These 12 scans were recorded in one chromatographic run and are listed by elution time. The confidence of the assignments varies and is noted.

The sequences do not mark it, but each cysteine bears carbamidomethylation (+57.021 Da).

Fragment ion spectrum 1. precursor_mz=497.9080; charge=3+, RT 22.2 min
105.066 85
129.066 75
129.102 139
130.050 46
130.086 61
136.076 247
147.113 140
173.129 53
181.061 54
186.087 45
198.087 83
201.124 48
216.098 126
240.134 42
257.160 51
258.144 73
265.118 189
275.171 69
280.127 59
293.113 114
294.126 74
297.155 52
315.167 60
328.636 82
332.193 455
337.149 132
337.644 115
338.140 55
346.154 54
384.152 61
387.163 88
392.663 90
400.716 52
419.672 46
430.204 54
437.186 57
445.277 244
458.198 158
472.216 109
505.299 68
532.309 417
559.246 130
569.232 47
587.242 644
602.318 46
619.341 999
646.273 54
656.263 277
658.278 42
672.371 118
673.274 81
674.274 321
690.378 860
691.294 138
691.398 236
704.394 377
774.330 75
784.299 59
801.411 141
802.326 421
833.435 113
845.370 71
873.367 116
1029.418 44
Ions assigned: y1 (147.113), y2 (275.171), y3 (332.193), y4 (445.277), y5 (532.309), y6 (619.341), y7 (690.378), b3 (387.163), b4 (458.198), b5 (587.242), b5^2+ (294.126), b6 (674.274), b6^2+ (337.644), b7 (802.326), b8 (873.367), b8^2+ (437.186), y1-H2O (129.102), y1-NH3 (130.086), y2-H2O (257.160), y2-NH3 (258.144), y3-NH3 (315.167), y6-NH3 (602.318), y7-H2O (672.371), y8-NH3 (801.411), y8-H2O^2+ (400.716), b5-H2O (569.232), b6-H2O (656.263), b6-H2O^2+ (328.636), b7-H2O^2+ (392.663), b10-H2O (1029.418), a4 (430.204), a5 (559.246), a8 (845.370), internal-SL-CO (173.129), internal-GQ (186.087), internal-SQ-H2O (198.087), internal-SL (201.124), internal-SQ (216.098), internal-DRAE (472.216)
Rank 1: DDRAESQASSLGQK
Confidence: 0.99

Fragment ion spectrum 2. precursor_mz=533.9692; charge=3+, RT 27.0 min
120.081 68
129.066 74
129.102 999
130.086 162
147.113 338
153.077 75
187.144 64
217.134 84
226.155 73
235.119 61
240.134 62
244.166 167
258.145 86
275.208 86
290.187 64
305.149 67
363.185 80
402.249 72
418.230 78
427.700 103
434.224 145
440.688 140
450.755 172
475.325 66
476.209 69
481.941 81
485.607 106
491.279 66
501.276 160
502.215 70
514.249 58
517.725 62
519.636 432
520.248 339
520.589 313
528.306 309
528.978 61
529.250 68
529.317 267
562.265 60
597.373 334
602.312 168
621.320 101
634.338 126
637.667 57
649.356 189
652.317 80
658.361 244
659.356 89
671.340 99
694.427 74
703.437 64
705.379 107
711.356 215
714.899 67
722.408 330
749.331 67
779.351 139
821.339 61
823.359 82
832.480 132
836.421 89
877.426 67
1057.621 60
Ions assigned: y1 (147.113), y2 (275.208), y4 (475.325), y6 (703.437), y7 (832.480), y9 (1057.621), y9^2+ (529.317), y11^2+ (658.361), y12^2+ (722.408), y12^3+ (481.941), y1-NH3 (130.086), y11-H2O^2+ (649.356), a1 (129.102)
Rank 1: (carb)-IKEEPKEEVTVKK
Confidence: 0.99

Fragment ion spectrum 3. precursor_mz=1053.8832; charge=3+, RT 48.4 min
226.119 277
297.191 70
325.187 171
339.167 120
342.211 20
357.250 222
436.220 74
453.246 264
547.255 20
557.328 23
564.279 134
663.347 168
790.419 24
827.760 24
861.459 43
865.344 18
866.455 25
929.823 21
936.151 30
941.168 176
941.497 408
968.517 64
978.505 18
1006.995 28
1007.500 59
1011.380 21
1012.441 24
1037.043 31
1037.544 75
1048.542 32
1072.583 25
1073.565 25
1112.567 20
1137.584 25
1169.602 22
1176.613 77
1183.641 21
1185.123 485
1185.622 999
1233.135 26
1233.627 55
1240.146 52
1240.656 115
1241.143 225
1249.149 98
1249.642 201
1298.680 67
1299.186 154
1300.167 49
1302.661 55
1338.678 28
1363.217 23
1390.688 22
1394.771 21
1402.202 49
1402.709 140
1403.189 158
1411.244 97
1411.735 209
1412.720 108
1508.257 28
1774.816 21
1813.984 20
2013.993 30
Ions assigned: y3 (357.250), y5 (557.328), y10 (1183.641), y17^2+ (968.517), y18^2+ (1037.043), y21^2+ (1185.123), y22^2+ (1249.149), y23^2+ (1298.680), y25^2+ (1411.244), y25^3+ (941.168), b3 (339.167), b4 (436.220), b5 (564.279), b6 (663.347), b25^2+ (1402.202), y21-NH3^2+ (1176.613), y22-H2O^2+ (1240.146), b5-NH3 (547.255), internal-VQP (325.187), internal-VQPQ (453.246), y25^3+ M+1 (941.497), y18^2+ M+1 (1037.544), y21^2+ M+1 (1185.622), y22-H2O^2+ M+1 (1240.656), y22^2+ M+1 (1249.642), y23^2+ M+1 (1299.186), b25^2+ M+1 (1402.709), y25^2+ M+1 (1411.735)
Rank 1: (pyro)-QVQPQVQPQAHSQGPRQVQLQQEAEPLK
Confidence: 0.90

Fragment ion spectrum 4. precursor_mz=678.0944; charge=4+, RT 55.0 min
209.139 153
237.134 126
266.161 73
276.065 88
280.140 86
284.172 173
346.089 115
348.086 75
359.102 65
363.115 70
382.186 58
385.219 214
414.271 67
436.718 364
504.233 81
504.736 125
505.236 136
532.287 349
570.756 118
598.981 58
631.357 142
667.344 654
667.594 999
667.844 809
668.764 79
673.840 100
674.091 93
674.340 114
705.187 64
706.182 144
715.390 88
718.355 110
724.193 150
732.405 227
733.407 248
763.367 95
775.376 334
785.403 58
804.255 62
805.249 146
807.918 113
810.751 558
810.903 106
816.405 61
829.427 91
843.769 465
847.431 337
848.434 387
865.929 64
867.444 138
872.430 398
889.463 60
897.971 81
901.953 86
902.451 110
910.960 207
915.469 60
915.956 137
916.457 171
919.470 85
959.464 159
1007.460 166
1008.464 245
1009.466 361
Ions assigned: y4 (414.271), y7 (718.355), y8 (775.376), y9 (872.430), y9^2+ (436.718), y10 (959.464), y16^2+ (807.918), y18^2+ (915.956), y24^3+ (810.751), y25^3+ (843.769), b2 (280.140), b17^2+ (919.470), b7-NH3 (763.367), b7-NH3^2+ (382.186), b15-NH3^2+ (810.903), b16-NH3^2+ (867.444), b17-NH3^2+ (910.960), precursor-NH3^4+ (673.840), precursor-NH3^4+ M+1 (674.091), precursor-NH3^4+ M+2 (674.340), y18^2+ M+1 (916.457)
Rank 1: (carb)-HVGGRVMVTDADRSILSPGGSCGPIK
Confidence: 0.90

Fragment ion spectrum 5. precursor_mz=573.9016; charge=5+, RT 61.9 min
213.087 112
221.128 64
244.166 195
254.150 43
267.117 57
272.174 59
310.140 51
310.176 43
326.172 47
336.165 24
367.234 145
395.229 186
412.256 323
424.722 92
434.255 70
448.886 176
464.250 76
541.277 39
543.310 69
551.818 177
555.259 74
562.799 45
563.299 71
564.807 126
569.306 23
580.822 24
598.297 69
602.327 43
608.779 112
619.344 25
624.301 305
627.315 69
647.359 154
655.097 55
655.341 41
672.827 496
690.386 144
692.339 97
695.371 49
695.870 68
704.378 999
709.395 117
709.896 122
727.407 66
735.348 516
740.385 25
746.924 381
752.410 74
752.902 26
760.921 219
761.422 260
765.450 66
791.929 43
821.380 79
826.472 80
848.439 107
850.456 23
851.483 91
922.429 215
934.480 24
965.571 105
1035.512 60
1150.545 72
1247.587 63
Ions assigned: y3 (434.255), y4 (563.299), y5 (692.339), y6 (821.380), y7 (922.429), y8 (1035.512), y9 (1150.545), y10 (1247.587), y10^2+ (624.301), y11^2+ (672.827), y11^3+ (448.886), b9^2+ (569.306), b11^2+ (647.359), b12^2+ (704.378), b13^2+ (760.921), b12-H2O^2+ (695.371), b12-NH3^2+ (695.870), b13-NH3^2+ (752.410), a2 (221.128), internal-PD (213.087), internal-PPD (310.140), internal-PDI (326.172), b13^2+ M+1 (761.422)
Rank 1: TFTQRSRLFVGNLPPDITEEEMRK isolated at M+1
Confidence: 0.90

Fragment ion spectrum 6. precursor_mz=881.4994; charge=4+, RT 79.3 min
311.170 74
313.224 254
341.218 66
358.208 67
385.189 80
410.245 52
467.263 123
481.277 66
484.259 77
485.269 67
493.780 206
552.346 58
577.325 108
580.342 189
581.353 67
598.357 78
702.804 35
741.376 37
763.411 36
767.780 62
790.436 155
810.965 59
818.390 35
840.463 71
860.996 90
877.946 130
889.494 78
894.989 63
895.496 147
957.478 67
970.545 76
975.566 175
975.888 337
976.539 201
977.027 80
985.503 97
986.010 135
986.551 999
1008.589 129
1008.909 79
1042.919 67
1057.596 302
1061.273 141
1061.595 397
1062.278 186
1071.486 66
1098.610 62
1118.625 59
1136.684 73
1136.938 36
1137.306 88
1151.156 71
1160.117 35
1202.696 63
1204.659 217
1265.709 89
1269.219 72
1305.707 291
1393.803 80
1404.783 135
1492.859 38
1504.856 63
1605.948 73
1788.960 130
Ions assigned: y5 (577.325), y7 (790.436), y8 (889.494), y9 (986.551), y9^2+ (493.780), y10 (1057.596), y11 (1204.659), y12 (1305.707), y13 (1404.783), y17 (1788.960), y17^2+ (894.989), y28^3+ (975.566), y29^3+ (1008.589), y31^3+ (1061.273), b4 (341.218), b7 (598.357), b15 (1393.803), b16 (1492.859), b17 (1605.948), y9-NH3^2+ (485.269), b6-H2O (481.277), b7-H2O (580.342), b24-NH3^2+ (1151.156), a4 (313.224), internal-PVNV (410.245), internal-PGMVV (484.259), y17^2+ M+1 (895.496)
Rank 1: IGGIGTVPVGRVETGVLKPGMVVTFAPVNVTTEVK isolated at M+1
Confidence: 0.90

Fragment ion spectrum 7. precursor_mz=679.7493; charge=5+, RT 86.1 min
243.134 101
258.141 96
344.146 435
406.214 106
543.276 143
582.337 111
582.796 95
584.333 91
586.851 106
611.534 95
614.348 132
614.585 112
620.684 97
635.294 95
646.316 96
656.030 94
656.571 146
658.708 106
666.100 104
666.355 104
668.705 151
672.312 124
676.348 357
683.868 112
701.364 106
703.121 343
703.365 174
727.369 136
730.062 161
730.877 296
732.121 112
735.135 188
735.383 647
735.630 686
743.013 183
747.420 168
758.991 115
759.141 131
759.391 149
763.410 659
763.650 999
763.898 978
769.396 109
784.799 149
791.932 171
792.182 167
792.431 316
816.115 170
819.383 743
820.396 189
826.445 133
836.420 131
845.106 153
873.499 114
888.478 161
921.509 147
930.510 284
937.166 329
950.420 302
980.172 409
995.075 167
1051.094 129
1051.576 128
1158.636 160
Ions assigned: y3 (406.214), y4 (543.276), y5 (672.312), y6 (819.383), y7 (950.420), b3 (344.146), b18^3+ (668.705), b19^2+ (1051.094), b20^3+ (730.062), b21^2+ (1158.636), y2-NH3 (258.141), b16-H2O^2+ (888.478)
Rank 1: DDIIEFAHRVSGALIRPLPSQQMFEHMQK isolated at M+1
Confidence: 0.75
Close rivals: DDIIEFAHRVSGALIRPLPSQQ(deam)MFEHMQK (prob. 0.10)

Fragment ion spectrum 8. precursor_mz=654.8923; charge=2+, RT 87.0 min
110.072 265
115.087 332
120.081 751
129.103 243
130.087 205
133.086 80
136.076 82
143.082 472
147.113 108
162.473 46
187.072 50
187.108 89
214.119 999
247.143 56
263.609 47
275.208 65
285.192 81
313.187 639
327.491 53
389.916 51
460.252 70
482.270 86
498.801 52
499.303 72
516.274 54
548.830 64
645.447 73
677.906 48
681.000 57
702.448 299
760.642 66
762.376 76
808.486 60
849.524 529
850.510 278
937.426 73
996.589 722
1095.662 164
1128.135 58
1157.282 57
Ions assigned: y1 (147.113), y2 (275.208), y7 (702.448), y8 (849.524), y9 (996.589), y9^2+ (498.801), y10 (1095.662), b1 (143.082), b2 (214.119), b3 (313.187), b4 (460.252), y1-H2O (129.103), y1-NH3 (130.087), a1 (115.087), a3 (285.192), internal-VF (247.143), F immonium (120.081)
Rank 1: (carb)-VAVFFGGLSIKK
Confidence: 0.90

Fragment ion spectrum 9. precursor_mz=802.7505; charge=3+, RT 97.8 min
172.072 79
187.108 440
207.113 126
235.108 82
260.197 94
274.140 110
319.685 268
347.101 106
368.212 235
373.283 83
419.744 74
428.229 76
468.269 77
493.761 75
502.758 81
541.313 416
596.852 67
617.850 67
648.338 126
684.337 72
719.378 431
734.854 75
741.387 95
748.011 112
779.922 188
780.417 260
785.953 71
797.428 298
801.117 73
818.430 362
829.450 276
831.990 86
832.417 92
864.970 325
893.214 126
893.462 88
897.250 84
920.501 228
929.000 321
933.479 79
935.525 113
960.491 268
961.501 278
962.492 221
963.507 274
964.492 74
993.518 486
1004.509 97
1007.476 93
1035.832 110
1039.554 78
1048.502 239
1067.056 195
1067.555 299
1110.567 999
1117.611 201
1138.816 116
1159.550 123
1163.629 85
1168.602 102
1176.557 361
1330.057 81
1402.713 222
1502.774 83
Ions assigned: y2 (260.197), y3 (373.283), y5 (648.338), y6 (719.378), y8 (933.479), y9 (1048.502), y10 (1176.557), y12 (1402.713), y13^2+ (779.922), y14^2+ (829.450), y15^2+ (864.970), y16^2+ (929.000), y17^2+ (993.518), y18^2+ (1067.056), y19^2+ (1110.567), b2 (187.108), b3 (274.140), b9 (1004.509), b9^2+ (502.758), b10 (1117.611), y10-NH3 (1159.550), y16-NH3^2+ (920.501), b9-H2O^2+ (493.761), internal-SF-CO (207.113), internal-SF (235.108), internal-ACD (347.101), y13^2+ M+1 (780.417), y18^2+ M+1 (1067.555)
Rank 1: SVSFEQAVRILQDDVACDIIK
Confidence: 0.99

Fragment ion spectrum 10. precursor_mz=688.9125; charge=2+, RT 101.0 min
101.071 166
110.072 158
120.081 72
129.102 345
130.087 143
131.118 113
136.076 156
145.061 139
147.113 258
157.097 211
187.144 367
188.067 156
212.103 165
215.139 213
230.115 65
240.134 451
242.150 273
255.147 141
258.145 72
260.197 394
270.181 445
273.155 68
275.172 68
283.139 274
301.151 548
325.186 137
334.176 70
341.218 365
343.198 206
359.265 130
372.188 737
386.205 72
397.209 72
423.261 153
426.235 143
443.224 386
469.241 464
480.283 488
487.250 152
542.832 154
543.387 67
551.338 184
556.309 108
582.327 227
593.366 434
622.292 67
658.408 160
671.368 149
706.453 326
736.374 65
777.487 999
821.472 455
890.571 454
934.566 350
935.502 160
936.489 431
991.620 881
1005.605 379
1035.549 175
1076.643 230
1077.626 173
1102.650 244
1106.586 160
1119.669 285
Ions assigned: y1 (147.113), y2 (260.197), y3 (423.261), y4 (480.283), y5 (593.366), y6 (706.453), y7 (777.487), y8 (890.571), y9 (991.620), y10 (1119.669), b1 (145.061), b2 (258.145), b3 (386.205), b4 (487.250), b6 (671.368), y1-H2O (129.102), y1-NH3 (130.087), y10-NH3 (1102.650), y10-H2O^2+ (551.338), b2-H2O (240.134), b4-H2O (469.241), b5-H2O (582.327), internal-TI-CO (187.144), internal-QT-H2O (212.103), internal-TI (215.139), internal-QT (230.115), internal-LQ (242.150), internal-LQT-H2O (325.186), internal-LGY (334.176), internal-LQT (343.198), Q immonium (101.071), Y immonium (136.076)
Rank 1: (carb)-TLQTIALLGYLK
Confidence: 0.99

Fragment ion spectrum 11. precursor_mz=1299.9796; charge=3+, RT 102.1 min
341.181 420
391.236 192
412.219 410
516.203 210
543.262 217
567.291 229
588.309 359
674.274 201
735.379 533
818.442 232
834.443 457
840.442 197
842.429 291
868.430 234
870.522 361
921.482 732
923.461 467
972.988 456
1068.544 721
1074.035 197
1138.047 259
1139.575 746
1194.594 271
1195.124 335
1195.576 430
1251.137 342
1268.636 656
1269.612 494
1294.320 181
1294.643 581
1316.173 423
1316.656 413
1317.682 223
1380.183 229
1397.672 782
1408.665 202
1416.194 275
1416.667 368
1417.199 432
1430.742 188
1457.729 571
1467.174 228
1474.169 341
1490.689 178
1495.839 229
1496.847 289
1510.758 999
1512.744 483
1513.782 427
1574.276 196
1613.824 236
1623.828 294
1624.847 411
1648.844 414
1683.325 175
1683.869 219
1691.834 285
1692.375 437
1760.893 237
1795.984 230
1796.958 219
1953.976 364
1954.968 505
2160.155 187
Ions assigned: y5 (588.309), y6 (735.379), y7 (834.443), y8 (921.482), y9 (1068.544), y10 (1139.575), y11 (1268.636), y12 (1397.672), y13 (1510.758), y14 (1623.828), y17 (1953.976), y30^2+ (1691.834), b4 (516.203), b6 (674.274), b13 (1457.729), b16^2+ (923.461), b17^2+ (972.988), b20^2+ (1138.047), b21^2+ (1194.594), b22^2+ (1251.137), b24^2+ (1380.183), y15-NH3^2+ (868.430), y30-NH3^2+ (1683.325), precursor-NH3^3+ (1294.320), precursor-NH3^3+ M+1 (1294.643), y17 M+1 (1954.968)
Rank 1: FACHSASLTVRNLPQYVSNELLEEAFSVFGQVER
Confidence: 0.90

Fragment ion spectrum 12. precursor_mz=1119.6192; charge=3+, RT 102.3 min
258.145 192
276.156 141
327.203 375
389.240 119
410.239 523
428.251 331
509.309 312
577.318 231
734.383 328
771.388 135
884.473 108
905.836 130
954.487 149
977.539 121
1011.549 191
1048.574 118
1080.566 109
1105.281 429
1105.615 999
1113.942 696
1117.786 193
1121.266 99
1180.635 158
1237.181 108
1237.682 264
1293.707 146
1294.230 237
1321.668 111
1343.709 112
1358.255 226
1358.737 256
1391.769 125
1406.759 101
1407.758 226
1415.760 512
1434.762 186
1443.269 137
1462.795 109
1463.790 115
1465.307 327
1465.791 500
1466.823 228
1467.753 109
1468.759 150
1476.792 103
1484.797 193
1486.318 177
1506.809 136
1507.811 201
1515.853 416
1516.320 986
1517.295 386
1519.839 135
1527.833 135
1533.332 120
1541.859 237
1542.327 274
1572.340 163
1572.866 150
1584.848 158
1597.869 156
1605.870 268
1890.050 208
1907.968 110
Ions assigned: y2 (276.156), y3 (389.240), y5 (577.318), y12 (1467.753), y12^2+ (734.383), y20^2+ (1180.635), y21^2+ (1237.181), y22^2+ (1293.707), y23^2+ (1358.255), y24^2+ (1415.760), y25^2+ (1465.307), y27^2+ (1572.340), y27^3+ (1048.574), b3 (327.203), b4 (428.251), b7 (771.388), b8 (884.473), b17 (1890.050), b26^2+ (1484.797), b28^2+ (1605.870), y2-H2O (258.145), y24-H2O^2+ (1406.759), y26-H2O^2+ (1506.809), b4-H2O (410.239), b5-H2O (509.309), precursor-NH3^3+ (1113.942), y21^2+ M+1 (1237.682), y12 M+1 (1468.759)
Rank 1: (carb)-GILTVDELLAIRIPLNDLFRCNSLSTLEK
Confidence: 0.90

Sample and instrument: Origin (species): Homo sapiens. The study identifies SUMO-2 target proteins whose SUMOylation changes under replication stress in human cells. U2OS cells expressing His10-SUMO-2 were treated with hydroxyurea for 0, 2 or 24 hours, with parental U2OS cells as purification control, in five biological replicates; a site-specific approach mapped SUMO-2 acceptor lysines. Conditions of this sample: strain: U2OS; treatment: hydroxyurea; time: 2 h; extract: His10-SUMO-2 conjugate purification (denaturing). Digestion of the proteins employed trypsin. Note that fragmentation was by HCD.